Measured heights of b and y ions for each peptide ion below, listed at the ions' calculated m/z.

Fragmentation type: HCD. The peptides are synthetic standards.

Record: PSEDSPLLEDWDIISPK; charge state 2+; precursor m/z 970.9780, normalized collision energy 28
147.113 | 6 = y1
185.092 | 22 = b2
244.166 | 72 = y2
314.135 | 28 = b3
331.198 | 89 = y3
429.162 | 78 = b4
444.282 | 22 = y4
516.194 | 94 = b5
557.366 | 28 = y5
613.246 | 11 = b6
672.393 | 17 = y6
713.385 | 28 = y12++
726.330 | 28 = b7
756.901 | 11 = y13++
839.415 | 39 = b8
858.472 | 33 = y7
922.452 | 11 = y16++
968.457 | 22 = b9
973.499 | 50 = y8
1083.484 | 17 = b10
1102.542 | 78 = y9
1215.626 | 44 = y10
1328.710 | 17 = y11
1384.590 | 11 = b12
1425.762 | 100 = y12
1497.674 | 6 = b13
1512.794 | 22 = y13
1610.758 | 6 = b14
1627.821 | 11 = y14

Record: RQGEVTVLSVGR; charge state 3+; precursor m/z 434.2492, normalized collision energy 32
175.119 | 11 = y1
232.140 | 11 = y2
236.119 | 1 = b4++
266.166 | 3 = y5++
285.167 | 2 = b2
331.209 | 18 = y3
336.177 | 8 = b6++
342.188 | 3 = b3
418.241 | 100 = y4
471.231 | 46 = b4
531.325 | 91 = y5
570.299 | 29 = b5
630.393 | 23 = y6
671.347 | 44 = b6
731.441 | 8 = y7
770.416 | 31 = b7
883.500 | 2 = b8

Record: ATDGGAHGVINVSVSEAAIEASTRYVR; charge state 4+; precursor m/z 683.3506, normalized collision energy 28
173.092 | 6 = b2
175.119 | 7 = y1
288.119 | 3 = b3
426.738 | 1 = y7++
440.220 | 1 = b10++
491.259 | 1 = y8++
497.241 | 5 = b11++
546.775 | 4 = b12++
547.801 | 2 = y9++
583.320 | 8 = y10++
590.291 | 3 = b13++
618.838 | 12 = y11++
683.360 | 100 = y12++
726.876 | 39 = y13++
753.401 | 4 = y21+++
766.348 | 3 = b9
776.410 | 18 = y14++
815.094 | 2 = y24+++
819.926 | 27 = y15++
853.437 | 23 = y25+++
869.460 | 6 = y16++
875.442 | 2 = b19++
879.432 | 4 = b10
887.119 | 2 = y26+++
926.482 | 9 = y17++
983.024 | 3 = y18++
993.475 | 6 = b11
1061.069 | 2 = y20++
1092.543 | 2 = b12

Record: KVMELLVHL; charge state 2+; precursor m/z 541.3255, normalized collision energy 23
269.161 | 50 = y2
475.778 | 100 = b8++
813.490 | 50 = b7
854.480 | 83 = y7
953.549 | 50 = y8

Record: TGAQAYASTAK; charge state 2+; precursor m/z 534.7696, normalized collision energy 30
147.113 | 31 = y1
159.076 | 63 = b2
218.150 | 7 = y2
230.114 | 26 = b3
319.198 | 6 = y3
358.172 | 18 = b4
406.230 | 18 = y4
420.217 | 8 = y8++
429.209 | 8 = b5
477.267 | 32 = y5
592.273 | 4 = b6
640.330 | 65 = y6
711.367 | 100 = y7
839.426 | 39 = y8
910.463 | 19 = y9
967.484 | 12 = y10

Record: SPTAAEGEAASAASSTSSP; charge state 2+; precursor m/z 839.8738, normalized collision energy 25
116.071 | 100 = y1
185.092 | 11 = b2
203.103 | 98 = y2
286.140 | 5 = b3
290.135 | 16 = y3
357.177 | 16 = b4
391.182 | 9 = y4
428.214 | 26 = b5
478.214 | 11 = y5
557.257 | 40 = b6
565.246 | 12 = y6
614.278 | 11 = b7
636.284 | 42 = y7
707.321 | 9 = y8
743.321 | 35 = b8
794.353 | 7 = y9
814.358 | 35 = b9
885.395 | 60 = b10
936.427 | 9 = y11
972.427 | 35 = b11
1043.464 | 35 = b12
1114.501 | 65 = b13
1122.491 | 5 = y13
1201.533 | 28 = b14
1288.565 | 7 = b15
1389.613 | 7 = b16
1476.645 | 5 = b17
1563.677 | 9 = b18

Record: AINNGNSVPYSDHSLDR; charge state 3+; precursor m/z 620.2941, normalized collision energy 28
175.119 | 6 = y1
185.128 | 18 = b2
299.171 | 8 = b3
314.164 | 2 = y5++
413.214 | 2 = b4
415.194 | 3 = y7++
490.262 | 5 = y4
496.725 | 3 = y8++
545.252 | 100 = y9++
594.786 | 14 = y10++
627.321 | 10 = y5
638.302 | 8 = y11++
695.323 | 5 = y12++
723.834 | 17 = y13++
742.348 | 4 = y6
780.856 | 9 = y14++
829.380 | 25 = y7
837.877 | 21 = y15++
992.443 | 5 = y8
1089.496 | 91 = y9
1188.564 | 5 = y10
1275.596 | 2 = y11

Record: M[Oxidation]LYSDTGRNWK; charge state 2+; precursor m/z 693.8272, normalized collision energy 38
147.113 | 12 = y1
261.127 | 52 = b2
333.192 | 8 = y2
381.206 | 5 = y6++
424.190 | 25 = b3
447.235 | 10 = y3
482.236 | 8 = y8++
563.767 | 12 = y9++
603.336 | 1 = y4
620.309 | 4 = y10++
660.358 | 17 = y5
761.405 | 100 = y6
876.432 | 29 = y7
963.464 | 92 = y8
1054.462 | 1 = b9
1126.528 | 77 = y9
1239.612 | 10 = y10

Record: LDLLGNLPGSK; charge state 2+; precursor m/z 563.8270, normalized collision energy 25
229.118 | 22 = b2
291.166 | 2 = y3
342.202 | 50 = b3
388.219 | 28 = y4
393.229 | 2 = y8++
449.771 | 16 = y9++
455.286 | 7 = b4
501.303 | 5 = y5
615.346 | 8 = y6
626.351 | 2 = b6
672.367 | 100 = y7
739.435 | 4 = b7
785.452 | 42 = y8
898.536 | 18 = y9
1013.563 | 9 = y10

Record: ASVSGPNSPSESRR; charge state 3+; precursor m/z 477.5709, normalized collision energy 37
159.076 | 10 = b2
175.119 | 13 = y1
209.630 | 1 = y3++
258.145 | 4 = b3
366.193 | 7 = y6++
409.709 | 8 = y7++
418.252 | 6 = y3
466.731 | 6 = y8++
515.257 | 27 = y9++
543.768 | 41 = y10++
587.284 | 100 = y11++
636.818 | 19 = y12++
680.334 | 8 = y13++
731.379 | 7 = y6
818.411 | 3 = y7
932.454 | 2 = y8

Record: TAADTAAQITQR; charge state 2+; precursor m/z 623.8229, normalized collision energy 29
173.092 | 100 = b2
175.119 | 11 = y1
244.129 | 27 = b3
303.178 | 11 = y2
358.706 | 1 = y6++
359.156 | 31 = b4
404.225 | 39 = y3
444.749 | 5 = y8++
460.204 | 11 = b5
517.309 | 27 = y4
531.241 | 9 = b6
537.781 | 3 = y10++
602.278 | 4 = b7
645.368 | 36 = y5
716.405 | 63 = y6
730.337 | 3 = b8
787.442 | 44 = y7
843.421 | 2 = b9
888.490 | 31 = y8
1003.517 | 32 = y9
1074.554 | 37 = y10
1145.591 | 1 = y11

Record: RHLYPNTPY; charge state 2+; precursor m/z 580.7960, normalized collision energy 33
182.081 | 4 = y1
279.134 | 100 = y2
285.661 | 2 = b4++
294.167 | 5 = b2
380.182 | 8 = y3
391.209 | 6 = b6++
407.251 | 12 = b3
441.733 | 2 = b7++
570.315 | 60 = b4
591.277 | 4 = y5
667.367 | 2 = b5
754.341 | 1 = y6
781.410 | 25 = b6
882.458 | 30 = b7

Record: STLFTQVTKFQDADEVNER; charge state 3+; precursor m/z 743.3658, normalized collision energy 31
175.119 | 22 = y1
189.087 | 28 = b2
302.171 | 20 = b3
418.204 | 20 = y3
449.239 | 5 = b4
517.273 | 29 = y4
611.770 | 3 = y10++
646.315 | 36 = y5
675.818 | 23 = y11++
726.342 | 41 = y12++
761.342 | 34 = y6
775.876 | 41 = y13++
832.380 | 54 = y7
839.905 | 33 = y14++
890.429 | 100 = y15++
947.406 | 60 = y8
963.963 | 63 = y16++
1020.505 | 16 = y17++
1075.465 | 31 = y9
1222.533 | 52 = y10
1350.628 | 7 = y11
1451.676 | 13 = y12